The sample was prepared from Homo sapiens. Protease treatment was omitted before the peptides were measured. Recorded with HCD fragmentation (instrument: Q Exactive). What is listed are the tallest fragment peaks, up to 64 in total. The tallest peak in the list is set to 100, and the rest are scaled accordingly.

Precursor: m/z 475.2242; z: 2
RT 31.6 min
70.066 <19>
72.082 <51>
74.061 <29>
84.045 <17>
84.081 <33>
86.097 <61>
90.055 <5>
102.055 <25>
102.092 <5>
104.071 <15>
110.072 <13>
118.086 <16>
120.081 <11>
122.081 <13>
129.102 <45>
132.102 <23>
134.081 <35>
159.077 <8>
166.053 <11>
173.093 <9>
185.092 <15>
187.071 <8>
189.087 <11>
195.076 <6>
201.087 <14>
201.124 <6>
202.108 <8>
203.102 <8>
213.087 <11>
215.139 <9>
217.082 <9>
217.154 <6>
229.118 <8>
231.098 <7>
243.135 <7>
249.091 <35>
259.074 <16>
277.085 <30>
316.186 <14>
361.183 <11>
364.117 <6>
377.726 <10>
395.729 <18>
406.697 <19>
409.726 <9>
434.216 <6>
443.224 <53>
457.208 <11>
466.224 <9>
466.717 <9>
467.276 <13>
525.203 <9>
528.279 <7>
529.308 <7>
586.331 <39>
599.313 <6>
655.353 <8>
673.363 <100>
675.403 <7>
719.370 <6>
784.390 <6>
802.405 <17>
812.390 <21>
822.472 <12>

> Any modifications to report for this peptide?
Yes. Present: oxidation on M1.

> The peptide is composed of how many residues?
It has 9 residues.

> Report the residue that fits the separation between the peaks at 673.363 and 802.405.
The peaks are 129.042 apart, matching glutamate (E) with residue mass 129.043.

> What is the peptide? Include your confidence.
M(+15.99)ESGGRPSL
Confidence: high

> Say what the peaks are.
673.363	y7
86.097	immonium L/I
443.224	parent-CH4SO^2+
586.331	y6
249.091	a2
277.085	b2
102.055	immonium E
132.102	y1
70.066	immonium P
802.405	y8
84.045	immonium E-H2O
259.074	b2-H2O
316.186	y3
213.087	b2-CH4SO
466.224	parent-H2O^2+
655.353	y7-H2O
529.308	y5
364.117	b3
784.390	y8-H2O
201.124	y2-H2O

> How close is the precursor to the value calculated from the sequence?
Theoretical m/z 475.2240; mass error +0.4 ppm.

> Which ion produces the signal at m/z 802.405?
m/z 802.405 represents y8, namely the last 8 residues (ESGGRPSL), charge 1+.

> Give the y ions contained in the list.
y1, y3, y5, y6, y7 and y8.

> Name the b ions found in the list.
b2 and b3.